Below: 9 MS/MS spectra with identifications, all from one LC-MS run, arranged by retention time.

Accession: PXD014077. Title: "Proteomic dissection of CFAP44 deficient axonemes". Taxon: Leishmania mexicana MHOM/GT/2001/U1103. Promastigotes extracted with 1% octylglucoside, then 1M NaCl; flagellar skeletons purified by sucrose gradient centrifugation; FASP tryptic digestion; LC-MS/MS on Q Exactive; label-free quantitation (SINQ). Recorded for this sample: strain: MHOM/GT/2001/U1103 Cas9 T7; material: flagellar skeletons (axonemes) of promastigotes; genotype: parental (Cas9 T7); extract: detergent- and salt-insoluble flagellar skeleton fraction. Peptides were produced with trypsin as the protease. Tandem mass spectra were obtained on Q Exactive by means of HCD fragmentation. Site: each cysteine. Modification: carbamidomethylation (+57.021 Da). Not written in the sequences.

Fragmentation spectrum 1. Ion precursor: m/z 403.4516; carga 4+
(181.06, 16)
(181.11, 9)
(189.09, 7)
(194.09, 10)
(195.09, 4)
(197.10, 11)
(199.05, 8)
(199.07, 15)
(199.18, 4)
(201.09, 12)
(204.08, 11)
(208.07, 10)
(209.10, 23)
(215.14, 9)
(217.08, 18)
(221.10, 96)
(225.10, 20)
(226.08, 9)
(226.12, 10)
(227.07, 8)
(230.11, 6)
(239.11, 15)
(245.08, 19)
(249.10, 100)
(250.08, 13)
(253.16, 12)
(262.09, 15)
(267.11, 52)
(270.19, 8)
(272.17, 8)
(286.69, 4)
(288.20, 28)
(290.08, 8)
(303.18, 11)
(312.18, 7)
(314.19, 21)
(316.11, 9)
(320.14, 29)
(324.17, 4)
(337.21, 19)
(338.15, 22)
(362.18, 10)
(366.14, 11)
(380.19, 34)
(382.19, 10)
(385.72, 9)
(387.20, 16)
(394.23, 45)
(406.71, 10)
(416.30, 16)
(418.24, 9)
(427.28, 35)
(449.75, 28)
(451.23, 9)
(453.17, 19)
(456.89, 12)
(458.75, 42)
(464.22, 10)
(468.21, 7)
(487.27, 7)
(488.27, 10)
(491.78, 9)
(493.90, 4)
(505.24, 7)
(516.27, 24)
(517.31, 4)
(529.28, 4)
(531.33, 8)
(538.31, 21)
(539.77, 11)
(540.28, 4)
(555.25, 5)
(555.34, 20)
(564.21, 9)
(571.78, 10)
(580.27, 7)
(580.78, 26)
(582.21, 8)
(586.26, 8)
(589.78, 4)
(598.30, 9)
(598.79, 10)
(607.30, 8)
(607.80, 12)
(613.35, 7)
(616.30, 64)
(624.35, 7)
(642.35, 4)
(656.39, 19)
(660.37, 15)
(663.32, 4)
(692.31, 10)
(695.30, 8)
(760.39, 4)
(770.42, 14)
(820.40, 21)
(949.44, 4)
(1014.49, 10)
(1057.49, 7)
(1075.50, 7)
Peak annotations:
m/z 286.69: y4^2+
m/z 337.21: y5^2+
m/z 394.23: y6^2+
m/z 458.75: y7^2+
m/z 516.27: y8^2+
m/z 580.78: y9^2+
m/z 616.30: y10^2+
m/z 456.89: y11^3+
m/z 380.19: b3
m/z 451.23: b4
m/z 226.12: b4^2+
m/z 580.27: b5
m/z 695.30: b6
m/z 314.19: y2-17
m/z 427.28: y3-17
m/z 555.34: y4-17
m/z 656.39: y5-17
m/z 770.42: y6-17
m/z 385.72: y6-17^2+
m/z 449.75: y7-18^2+
m/z 1014.49: y8-17
m/z 571.78: y9-18^2+
m/z 607.30: y10-18^2+
m/z 607.80: y10-17^2+
m/z 362.18: b3-18
m/z 215.14: a2
m/z 316.11: AED internal
m/z 320.14: EHA-18 internal
m/z 338.15: EHA internal
m/z 453.17: HAED internal
Proposed peptide: LEHAEDENTQLRR
Estimated confidence: 0.99
Mods: none; Intensity explained: 39%; Source protein: Uncharacterized protein (LMXM_08_29_1980, E9ALM6); Organism: Leishmania mexicana

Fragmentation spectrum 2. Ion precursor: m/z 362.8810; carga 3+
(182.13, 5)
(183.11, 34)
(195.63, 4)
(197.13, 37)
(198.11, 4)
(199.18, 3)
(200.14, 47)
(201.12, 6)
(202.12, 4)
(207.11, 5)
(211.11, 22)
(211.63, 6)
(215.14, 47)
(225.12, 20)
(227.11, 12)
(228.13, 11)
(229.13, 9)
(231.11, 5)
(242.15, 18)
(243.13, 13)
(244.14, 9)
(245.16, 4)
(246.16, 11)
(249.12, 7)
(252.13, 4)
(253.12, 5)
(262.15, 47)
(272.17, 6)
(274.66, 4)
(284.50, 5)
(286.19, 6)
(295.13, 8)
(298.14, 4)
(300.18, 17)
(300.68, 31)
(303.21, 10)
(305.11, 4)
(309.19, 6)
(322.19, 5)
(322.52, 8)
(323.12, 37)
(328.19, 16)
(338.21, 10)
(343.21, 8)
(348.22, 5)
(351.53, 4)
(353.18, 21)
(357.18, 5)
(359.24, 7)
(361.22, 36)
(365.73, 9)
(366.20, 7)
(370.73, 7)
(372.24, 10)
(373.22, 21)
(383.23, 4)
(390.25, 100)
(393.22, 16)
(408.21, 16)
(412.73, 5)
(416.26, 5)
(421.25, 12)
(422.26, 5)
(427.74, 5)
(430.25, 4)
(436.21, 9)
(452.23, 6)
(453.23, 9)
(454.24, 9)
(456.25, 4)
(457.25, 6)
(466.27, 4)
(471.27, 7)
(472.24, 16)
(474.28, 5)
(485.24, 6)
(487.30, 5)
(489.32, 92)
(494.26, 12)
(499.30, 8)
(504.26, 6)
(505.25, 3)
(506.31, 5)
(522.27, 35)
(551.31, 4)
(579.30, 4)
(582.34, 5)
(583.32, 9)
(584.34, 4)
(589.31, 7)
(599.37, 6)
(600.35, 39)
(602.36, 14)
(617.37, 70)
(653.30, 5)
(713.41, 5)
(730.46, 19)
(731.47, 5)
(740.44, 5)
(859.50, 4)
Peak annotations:
m/z 303.21: y2
m/z 390.25: y3
m/z 195.63: y3^2+
m/z 489.32: y4
m/z 245.16: y4^2+
m/z 617.37: y5
m/z 309.19: y5^2+
m/z 730.46: y6
m/z 365.73: y6^2+
m/z 859.50: y7
m/z 430.25: y7^2+
m/z 228.13: b2
m/z 357.18: b3
m/z 286.19: y2-17
m/z 372.24: y3-18
m/z 373.22: y3-17
m/z 599.37: y5-18
m/z 600.35: y5-17
m/z 300.18: y5-18^2+
m/z 300.68: y5-17^2+
m/z 421.25: y7-18^2+
m/z 211.11: b2-17
m/z 453.23: b4-17
m/z 200.14: a2
m/z 215.14: LE-28 internal
m/z 225.12: LE-18 internal
m/z 242.15: LQ internal
m/z 243.13: LE internal
m/z 244.14: SR internal
m/z 343.21: VSR internal
m/z 471.27: QVSR internal
Proposed peptide: NLELQVSRK
Estimated confidence: 0.99
Mods: none; Intensity explained: 51%; Source protein: Uncharacterized protein (LMXM_23_0080, E9AW08); Organism: Leishmania mexicana

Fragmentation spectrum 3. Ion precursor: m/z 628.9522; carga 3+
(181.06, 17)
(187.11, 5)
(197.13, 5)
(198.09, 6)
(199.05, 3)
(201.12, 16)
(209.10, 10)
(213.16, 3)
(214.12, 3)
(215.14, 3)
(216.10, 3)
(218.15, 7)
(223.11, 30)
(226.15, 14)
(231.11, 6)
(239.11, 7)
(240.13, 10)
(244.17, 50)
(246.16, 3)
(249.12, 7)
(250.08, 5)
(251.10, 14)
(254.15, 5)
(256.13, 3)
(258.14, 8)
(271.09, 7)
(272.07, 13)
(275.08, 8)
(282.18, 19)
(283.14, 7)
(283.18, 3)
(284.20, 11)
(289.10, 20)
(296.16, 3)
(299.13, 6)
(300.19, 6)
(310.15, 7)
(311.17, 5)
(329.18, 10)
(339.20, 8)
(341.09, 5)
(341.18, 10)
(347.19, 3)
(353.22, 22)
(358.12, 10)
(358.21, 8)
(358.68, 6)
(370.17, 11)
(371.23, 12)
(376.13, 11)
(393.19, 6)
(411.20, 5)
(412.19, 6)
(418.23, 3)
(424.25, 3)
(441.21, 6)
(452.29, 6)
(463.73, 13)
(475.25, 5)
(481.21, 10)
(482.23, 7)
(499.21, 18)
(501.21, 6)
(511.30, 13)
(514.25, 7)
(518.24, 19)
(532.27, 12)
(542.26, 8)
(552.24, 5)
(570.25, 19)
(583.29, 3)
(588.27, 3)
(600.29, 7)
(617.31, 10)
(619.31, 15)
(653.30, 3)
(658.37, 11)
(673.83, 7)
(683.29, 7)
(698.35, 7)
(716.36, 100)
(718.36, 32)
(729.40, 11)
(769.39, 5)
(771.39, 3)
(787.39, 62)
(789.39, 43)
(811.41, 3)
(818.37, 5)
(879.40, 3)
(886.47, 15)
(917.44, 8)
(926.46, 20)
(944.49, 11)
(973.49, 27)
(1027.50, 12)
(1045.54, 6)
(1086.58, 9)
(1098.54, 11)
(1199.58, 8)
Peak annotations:
m/z 244.17: y2
m/z 358.21: y3
m/z 518.24: y4
m/z 617.31: y5
m/z 718.36: y6
m/z 789.39: y7
m/z 926.46: y8
m/z 463.73: y8^2+
m/z 1027.50: y9
m/z 514.25: y9^2+
m/z 1098.54: y10
m/z 1199.58: y11
m/z 600.29: y11^2+
m/z 673.83: y12^2+
m/z 289.10: b2
m/z 376.13: b3
m/z 226.15: y2-18
m/z 341.18: y3-17
m/z 501.21: y4-17
m/z 771.39: y7-18
m/z 271.09: b2-18
m/z 272.07: b2-17
m/z 358.12: b3-18
m/z 310.15: ATH internal
m/z 411.20: TATH internal
m/z 412.19: YFT internal
Proposed peptide: CQSYFTATHATVCNPK
Estimated confidence: 0.99
Mods: only the fixed ones; Intensity explained: 32%; Source protein: Dynein heavy chain (LMXM_14_1060, E9APV2); Organism: Leishmania mexicana
Probably mixed in: AVLSVAPSGGAEAK (2+), giving y2 218.15, b3 284.20, y3 347.19, b4 371.23, y4 418.23, y5 475.25, y6 532.27, y7 619.31, y8 716.36, y9 787.39, y10 886.47, y11 973.49, y12 1086.58

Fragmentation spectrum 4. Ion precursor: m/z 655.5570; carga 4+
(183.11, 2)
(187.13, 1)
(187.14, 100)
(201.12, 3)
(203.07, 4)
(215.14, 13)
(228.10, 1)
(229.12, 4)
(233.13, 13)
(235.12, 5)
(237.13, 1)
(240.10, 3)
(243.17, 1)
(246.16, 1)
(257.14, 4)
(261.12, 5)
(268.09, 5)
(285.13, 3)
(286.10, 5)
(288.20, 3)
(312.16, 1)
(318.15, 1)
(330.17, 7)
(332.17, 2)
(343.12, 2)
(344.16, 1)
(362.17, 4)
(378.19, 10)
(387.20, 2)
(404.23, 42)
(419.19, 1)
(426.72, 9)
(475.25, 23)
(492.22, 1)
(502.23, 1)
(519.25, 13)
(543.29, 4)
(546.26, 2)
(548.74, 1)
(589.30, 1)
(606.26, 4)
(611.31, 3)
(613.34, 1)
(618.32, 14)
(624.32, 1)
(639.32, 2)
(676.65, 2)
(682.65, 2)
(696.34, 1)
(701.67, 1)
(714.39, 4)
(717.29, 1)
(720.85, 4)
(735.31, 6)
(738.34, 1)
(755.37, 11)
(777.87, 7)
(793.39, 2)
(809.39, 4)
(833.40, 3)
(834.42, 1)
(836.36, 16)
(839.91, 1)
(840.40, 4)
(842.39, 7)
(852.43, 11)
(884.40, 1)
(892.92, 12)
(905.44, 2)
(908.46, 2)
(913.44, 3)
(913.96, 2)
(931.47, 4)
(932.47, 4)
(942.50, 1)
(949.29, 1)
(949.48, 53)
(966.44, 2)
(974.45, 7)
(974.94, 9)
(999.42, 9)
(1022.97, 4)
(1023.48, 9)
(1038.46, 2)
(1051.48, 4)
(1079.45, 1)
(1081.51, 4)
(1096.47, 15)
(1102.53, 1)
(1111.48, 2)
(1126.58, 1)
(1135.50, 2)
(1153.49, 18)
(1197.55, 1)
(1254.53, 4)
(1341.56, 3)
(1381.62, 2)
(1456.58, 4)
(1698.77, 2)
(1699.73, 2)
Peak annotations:
m/z 246.16: y2
m/z 404.23: y4
m/z 519.25: y5
m/z 618.32: y6
m/z 755.37: y7
m/z 378.19: y7^2+
m/z 852.43: y8
m/z 426.72: y8^2+
m/z 949.48: y9
m/z 475.25: y9^2+
m/z 639.32: y12^2+
m/z 720.85: y13^2+
m/z 777.87: y14^2+
m/z 842.39: y15^2+
m/z 892.92: y16^2+
m/z 974.45: y17^2+
m/z 1022.97: y18^2+
m/z 1051.48: y19^2+
m/z 215.14: b2
m/z 330.17: b3
m/z 884.40: b16^2+
m/z 387.20: y4-17
m/z 502.23: y5-17
m/z 738.34: y7-17
m/z 834.42: y8-18
m/z 931.47: y9-18
m/z 932.47: y9-17
m/z 833.40: y15-18^2+
m/z 312.16: b3-18
m/z 187.14: a2
m/z 201.12: LD-28 internal
m/z 203.07: DS internal
m/z 229.12: LD internal
m/z 233.13: PY-28 internal
m/z 235.12: PH internal
m/z 237.13: HV internal
m/z 261.12: PY internal
m/z 318.15: GPY internal
m/z 332.17: PPH internal
m/z 344.16: PYT-18 internal
m/z 362.17: PYT internal
m/z 419.19: TGPY internal
m/z 546.26: PPHVD internal
m/z 974.94: y17^2+ M+1
Proposed peptide: TLDSTGPYTENYGRDPPHVDGTAR
Estimated confidence: 0.99
Mods: none; Intensity explained: 70%; Source protein: Flagellar attachment zone protein 1 conserved domain-containing protein (LMXM_21_1240, E9AVA8); Organism: Leishmania mexicana

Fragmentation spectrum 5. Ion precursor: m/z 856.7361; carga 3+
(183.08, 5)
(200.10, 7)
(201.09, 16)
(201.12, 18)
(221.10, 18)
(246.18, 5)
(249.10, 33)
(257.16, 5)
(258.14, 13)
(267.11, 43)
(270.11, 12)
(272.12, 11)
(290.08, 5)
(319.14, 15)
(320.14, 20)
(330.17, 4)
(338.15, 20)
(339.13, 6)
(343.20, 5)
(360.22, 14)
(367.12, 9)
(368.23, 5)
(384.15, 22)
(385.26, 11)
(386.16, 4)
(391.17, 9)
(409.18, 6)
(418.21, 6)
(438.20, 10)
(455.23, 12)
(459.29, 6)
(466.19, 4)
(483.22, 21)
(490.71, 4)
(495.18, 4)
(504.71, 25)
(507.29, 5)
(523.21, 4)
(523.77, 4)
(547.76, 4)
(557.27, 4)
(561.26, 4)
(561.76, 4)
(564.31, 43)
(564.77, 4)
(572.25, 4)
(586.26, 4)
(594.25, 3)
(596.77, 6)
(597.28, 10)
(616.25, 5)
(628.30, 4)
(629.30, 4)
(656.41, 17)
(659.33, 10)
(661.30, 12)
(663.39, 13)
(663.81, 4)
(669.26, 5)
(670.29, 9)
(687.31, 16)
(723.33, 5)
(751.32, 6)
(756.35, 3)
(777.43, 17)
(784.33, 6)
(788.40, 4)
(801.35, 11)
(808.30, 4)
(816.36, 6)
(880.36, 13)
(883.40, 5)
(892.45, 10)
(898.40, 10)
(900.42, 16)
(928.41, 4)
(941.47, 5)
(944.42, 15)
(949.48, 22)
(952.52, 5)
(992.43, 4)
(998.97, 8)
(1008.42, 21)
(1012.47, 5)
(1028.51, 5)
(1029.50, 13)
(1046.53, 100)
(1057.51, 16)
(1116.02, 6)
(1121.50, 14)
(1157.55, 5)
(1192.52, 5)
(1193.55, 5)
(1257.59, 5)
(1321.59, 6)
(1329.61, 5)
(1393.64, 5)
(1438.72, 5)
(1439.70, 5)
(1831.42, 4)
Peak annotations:
m/z 385.26: y3
m/z 656.41: y6
m/z 941.47: y17^2+
m/z 998.97: y18^2+
m/z 1116.02: y20^2+
m/z 267.11: b2
m/z 338.15: b3
m/z 409.18: b4
m/z 572.25: b5
m/z 992.43: b18^2+
m/z 368.23: y3-17
m/z 883.40: y16-17^2+
m/z 249.10: b2-18
m/z 320.14: b3-18
m/z 391.17: b4-18
m/z 669.26: b6-18
Proposed peptide: EHAAYDVAEASHMNDRDATVPLR
Estimated confidence: 0.90
Mods: none; Intensity explained: 19%; Source protein: Uncharacterized protein (LMXM_28_0740, E9AZN6); Organism: Leishmania mexicana

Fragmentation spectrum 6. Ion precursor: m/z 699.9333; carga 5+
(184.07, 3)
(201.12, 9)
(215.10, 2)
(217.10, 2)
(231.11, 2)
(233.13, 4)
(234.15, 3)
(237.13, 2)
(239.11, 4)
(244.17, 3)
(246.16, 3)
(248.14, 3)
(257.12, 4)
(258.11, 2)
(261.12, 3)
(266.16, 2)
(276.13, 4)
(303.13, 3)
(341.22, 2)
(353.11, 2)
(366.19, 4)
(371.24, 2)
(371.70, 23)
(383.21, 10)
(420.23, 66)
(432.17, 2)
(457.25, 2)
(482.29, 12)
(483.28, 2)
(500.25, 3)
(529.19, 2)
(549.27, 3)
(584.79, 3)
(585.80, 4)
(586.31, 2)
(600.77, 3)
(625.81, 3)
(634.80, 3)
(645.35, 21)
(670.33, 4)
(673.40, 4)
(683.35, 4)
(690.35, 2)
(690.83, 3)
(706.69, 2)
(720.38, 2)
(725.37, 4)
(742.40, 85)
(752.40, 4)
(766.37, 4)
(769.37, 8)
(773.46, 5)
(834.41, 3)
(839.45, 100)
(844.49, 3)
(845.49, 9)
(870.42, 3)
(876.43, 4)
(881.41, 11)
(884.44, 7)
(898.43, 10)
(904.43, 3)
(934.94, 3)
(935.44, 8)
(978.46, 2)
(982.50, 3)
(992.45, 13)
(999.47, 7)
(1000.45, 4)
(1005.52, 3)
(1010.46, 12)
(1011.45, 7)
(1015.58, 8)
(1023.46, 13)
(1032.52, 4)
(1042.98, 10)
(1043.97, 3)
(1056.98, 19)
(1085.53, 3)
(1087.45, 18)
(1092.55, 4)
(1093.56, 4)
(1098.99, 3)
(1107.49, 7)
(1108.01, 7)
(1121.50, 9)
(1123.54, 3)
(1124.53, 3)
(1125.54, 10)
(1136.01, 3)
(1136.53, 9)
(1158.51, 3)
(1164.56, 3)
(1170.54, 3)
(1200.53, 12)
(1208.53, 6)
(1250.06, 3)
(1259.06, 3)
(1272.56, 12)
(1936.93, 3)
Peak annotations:
m/z 246.16: y2
m/z 383.21: y3
m/z 482.29: y4
m/z 645.35: y5
m/z 742.40: y6
m/z 371.70: y6^2+
m/z 248.14: y6^3+
m/z 839.45: y7
m/z 420.23: y7^2+
m/z 670.33: y11^2+
m/z 303.13: b4
m/z 432.17: b5
m/z 1272.56: b25^2+
m/z 366.19: y3-17
m/z 233.13: y4-17^2+
m/z 725.37: y6-17
m/z 184.07: b3-18
m/z 529.19: b6-18
m/z 237.13: VH internal
m/z 257.12: ANA internal
m/z 261.12: PY internal
Proposed peptide: GSGTEDSDSADRSPATPLRANAEEEIPPYVHAR
Estimated confidence: 0.90
Mods: none; Intensity explained: 48%; Source protein: Tubulin-tyrsoine ligase-like protein (LMXM_11_0400, E9ANI6); Organism: Leishmania mexicana

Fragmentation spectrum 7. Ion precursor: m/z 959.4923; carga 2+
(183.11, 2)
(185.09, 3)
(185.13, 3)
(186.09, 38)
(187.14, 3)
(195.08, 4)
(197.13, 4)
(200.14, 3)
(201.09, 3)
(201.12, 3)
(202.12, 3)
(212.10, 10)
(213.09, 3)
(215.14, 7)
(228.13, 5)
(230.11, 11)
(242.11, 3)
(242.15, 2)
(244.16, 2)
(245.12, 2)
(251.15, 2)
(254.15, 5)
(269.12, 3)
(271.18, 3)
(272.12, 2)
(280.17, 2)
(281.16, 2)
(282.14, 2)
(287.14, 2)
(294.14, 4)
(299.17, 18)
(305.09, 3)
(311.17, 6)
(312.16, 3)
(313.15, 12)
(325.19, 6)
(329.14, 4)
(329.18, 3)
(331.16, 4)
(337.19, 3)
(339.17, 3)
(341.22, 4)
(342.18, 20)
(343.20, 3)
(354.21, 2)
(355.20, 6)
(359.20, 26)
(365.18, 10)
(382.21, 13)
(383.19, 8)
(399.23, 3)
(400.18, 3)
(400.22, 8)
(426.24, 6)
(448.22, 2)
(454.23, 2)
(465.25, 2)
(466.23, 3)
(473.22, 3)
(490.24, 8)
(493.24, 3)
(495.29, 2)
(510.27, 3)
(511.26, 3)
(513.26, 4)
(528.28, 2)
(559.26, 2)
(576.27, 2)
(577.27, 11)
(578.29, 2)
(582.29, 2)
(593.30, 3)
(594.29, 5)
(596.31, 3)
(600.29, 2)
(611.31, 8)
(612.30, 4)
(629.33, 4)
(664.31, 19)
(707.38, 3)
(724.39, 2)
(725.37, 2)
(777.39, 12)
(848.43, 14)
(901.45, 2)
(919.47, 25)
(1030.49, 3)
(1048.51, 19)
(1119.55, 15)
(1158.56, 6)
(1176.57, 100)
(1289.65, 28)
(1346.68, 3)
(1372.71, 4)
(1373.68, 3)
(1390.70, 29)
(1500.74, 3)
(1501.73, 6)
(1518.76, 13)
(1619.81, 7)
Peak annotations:
m/z 359.20: y3
m/z 490.24: y4
m/z 577.27: y5
m/z 664.31: y6
m/z 777.39: y7
m/z 848.43: y8
m/z 919.47: y9
m/z 1048.51: y10
m/z 1119.55: y11
m/z 1176.57: y12
m/z 1289.65: y13
m/z 1390.70: y14
m/z 1518.76: y15
m/z 1619.81: y16
m/z 186.09: b2
m/z 299.17: b3
m/z 528.28: b5
m/z 629.33: b6
m/z 245.12: y2-17
m/z 342.18: y3-17
m/z 473.22: y4-17
m/z 559.26: y5-18
m/z 901.45: y9-18
m/z 1030.49: y10-18
m/z 1158.56: y12-18
m/z 1373.68: y14-17
m/z 1500.74: y15-18
m/z 1501.73: y15-17
m/z 281.16: b3-18
m/z 282.14: b3-17
m/z 382.21: b4-18
m/z 383.19: b4-17
m/z 510.27: b5-18
m/z 611.31: b6-18
m/z 612.30: b6-17
m/z 271.18: a3
m/z 183.11: LS-18 internal
m/z 185.09: PS internal
m/z 185.13: AL internal
m/z 187.14: LT-28 internal
m/z 197.13: LT-18 internal
m/z 200.14: NL-28 internal
m/z 201.09: AE internal
m/z 201.12: LS internal
m/z 202.12: TQ-28 internal
m/z 212.10: TQ-18 internal
m/z 215.14: LT internal
m/z 228.13: NL internal
m/z 230.11: TQ internal
m/z 242.15: IGA internal
m/z 272.12: AEA internal
m/z 311.17: NLT-18 internal
m/z 313.15: TQT-18 internal
m/z 325.19: LTQ-18 internal
m/z 329.14: GAEA internal
m/z 329.18: NLT internal
m/z 331.16: TQT internal
m/z 343.20: LTQ internal
Proposed peptide: ANLTQTIGAEAALSSMPSR
Estimated confidence: 0.99
Mods: none; Intensity explained: 81%; Source protein: Uncharacterized protein (LMXM_14_1020, E9APU7); Organism: Leishmania mexicana

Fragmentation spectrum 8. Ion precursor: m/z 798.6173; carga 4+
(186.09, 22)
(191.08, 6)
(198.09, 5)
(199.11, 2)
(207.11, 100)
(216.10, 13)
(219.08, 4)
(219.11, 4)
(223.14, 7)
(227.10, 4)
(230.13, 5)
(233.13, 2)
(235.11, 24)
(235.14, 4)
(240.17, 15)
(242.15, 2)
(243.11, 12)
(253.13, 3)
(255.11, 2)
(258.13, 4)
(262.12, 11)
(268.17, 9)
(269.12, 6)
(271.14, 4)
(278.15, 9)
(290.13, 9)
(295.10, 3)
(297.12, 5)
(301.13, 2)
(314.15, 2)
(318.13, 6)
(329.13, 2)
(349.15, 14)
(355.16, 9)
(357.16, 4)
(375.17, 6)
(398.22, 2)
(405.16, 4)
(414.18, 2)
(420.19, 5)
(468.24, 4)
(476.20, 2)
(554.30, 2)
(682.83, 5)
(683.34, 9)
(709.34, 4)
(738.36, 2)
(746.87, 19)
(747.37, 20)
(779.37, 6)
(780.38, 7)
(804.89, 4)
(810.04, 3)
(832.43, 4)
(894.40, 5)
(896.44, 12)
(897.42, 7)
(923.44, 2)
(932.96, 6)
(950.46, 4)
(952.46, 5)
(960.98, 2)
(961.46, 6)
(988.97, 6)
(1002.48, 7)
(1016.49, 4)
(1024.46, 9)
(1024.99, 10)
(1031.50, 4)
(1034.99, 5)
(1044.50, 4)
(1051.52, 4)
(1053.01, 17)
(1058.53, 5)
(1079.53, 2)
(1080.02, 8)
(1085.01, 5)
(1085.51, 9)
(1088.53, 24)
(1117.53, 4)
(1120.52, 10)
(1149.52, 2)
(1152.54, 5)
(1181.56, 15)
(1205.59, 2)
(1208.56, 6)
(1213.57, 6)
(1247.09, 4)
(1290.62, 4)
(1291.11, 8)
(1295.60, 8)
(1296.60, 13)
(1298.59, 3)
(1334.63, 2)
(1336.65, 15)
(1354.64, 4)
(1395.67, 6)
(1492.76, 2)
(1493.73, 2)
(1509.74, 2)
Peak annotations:
m/z 278.15: y2
m/z 554.30: y4
m/z 683.34: y5
m/z 1051.52: y8
m/z 1336.65: y11
m/z 1492.76: y12
m/z 746.87: y12^2+
m/z 896.44: y15^2+
m/z 960.98: y16^2+
m/z 1085.01: y18^2+
m/z 1120.52: y19^2+
m/z 1213.57: y20^2+
m/z 235.11: b2
m/z 349.15: b3
m/z 420.19: b4
m/z 738.36: y12-17^2+
m/z 952.46: y16-17^2+
m/z 1053.01: y18-64^2+
m/z 1088.53: y19-64^2+
m/z 1181.56: y20-64^2+
m/z 207.11: a2
m/z 198.09: GAS-18 internal
m/z 216.10: GAS internal
m/z 243.11: NAG internal
m/z 314.15: NAGA internal
m/z 405.16: SMW internal
m/z 747.37: y12^2+ M+1
m/z 1085.51: y18^2+ M+1
Proposed peptide: SFNAGASMWATM[+15.9949]EALDRPGMPRDELYMK
Estimated confidence: 0.99
Mods: oxidation on M12; Intensity explained: 49%; Source protein: Uncharacterized protein (LMXM_31_0350, E9B2F6); Organism: Leishmania mexicana

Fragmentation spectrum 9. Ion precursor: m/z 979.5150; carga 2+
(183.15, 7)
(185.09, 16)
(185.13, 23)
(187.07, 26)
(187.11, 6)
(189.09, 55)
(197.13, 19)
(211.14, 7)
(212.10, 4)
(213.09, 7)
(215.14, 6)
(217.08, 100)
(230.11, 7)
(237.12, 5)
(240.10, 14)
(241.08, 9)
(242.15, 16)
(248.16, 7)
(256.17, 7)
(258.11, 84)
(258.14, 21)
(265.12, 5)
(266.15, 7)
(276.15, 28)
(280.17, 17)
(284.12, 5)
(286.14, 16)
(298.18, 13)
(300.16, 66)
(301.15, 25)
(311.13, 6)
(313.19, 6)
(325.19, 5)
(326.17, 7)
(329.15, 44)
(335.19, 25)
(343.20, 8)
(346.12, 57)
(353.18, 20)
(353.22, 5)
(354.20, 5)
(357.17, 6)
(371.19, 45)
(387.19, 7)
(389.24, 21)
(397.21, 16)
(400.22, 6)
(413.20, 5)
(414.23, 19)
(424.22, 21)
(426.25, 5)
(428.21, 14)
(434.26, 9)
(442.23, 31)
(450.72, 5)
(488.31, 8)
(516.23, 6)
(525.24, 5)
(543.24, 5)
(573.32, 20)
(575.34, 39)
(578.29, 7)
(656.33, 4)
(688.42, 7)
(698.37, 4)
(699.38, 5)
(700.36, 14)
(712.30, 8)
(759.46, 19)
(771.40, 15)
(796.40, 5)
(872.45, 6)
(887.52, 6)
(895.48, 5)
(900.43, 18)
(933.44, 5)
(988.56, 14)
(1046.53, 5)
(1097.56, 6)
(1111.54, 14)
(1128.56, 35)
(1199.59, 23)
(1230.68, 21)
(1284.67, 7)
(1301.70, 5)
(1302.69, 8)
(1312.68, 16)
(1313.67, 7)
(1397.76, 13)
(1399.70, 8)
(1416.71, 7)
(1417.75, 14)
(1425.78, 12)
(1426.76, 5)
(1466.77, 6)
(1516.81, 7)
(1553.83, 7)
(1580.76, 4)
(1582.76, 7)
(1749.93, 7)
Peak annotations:
m/z 276.15: y2
m/z 700.36: b6
m/z 771.40: b7
m/z 900.43: b8
m/z 450.72: b8^2+
m/z 1128.56: b10
m/z 1199.59: b11
m/z 1312.68: b12
m/z 1425.78: b13
m/z 1553.83: b14
m/z 258.14: y2-18
m/z 387.19: y3-18
m/z 516.23: y4-17
m/z 1111.54: b10-17
m/z 872.45: a8
m/z 1284.67: a12
m/z 1397.76: a13
Proposed peptide: RLEETAAELDALLQEEK
Estimated confidence: 0.90
Mods: none; Intensity explained: 17%; Source protein: ADP-ribosylation factor-like protein 3 (LMXM_08_29_0880, E9ALY6); Organism: Leishmania mexicana
Probably mixed in: LADAAVDAGNATQALSVLEK (2+), giving b2 185.13, b3 300.16, b4 371.19, y3 389.24, b5 442.23, y4 488.31, y5 575.34, b7 656.33, y6 688.42, y7 759.46, y8 887.52, y9 988.56, y13 1301.70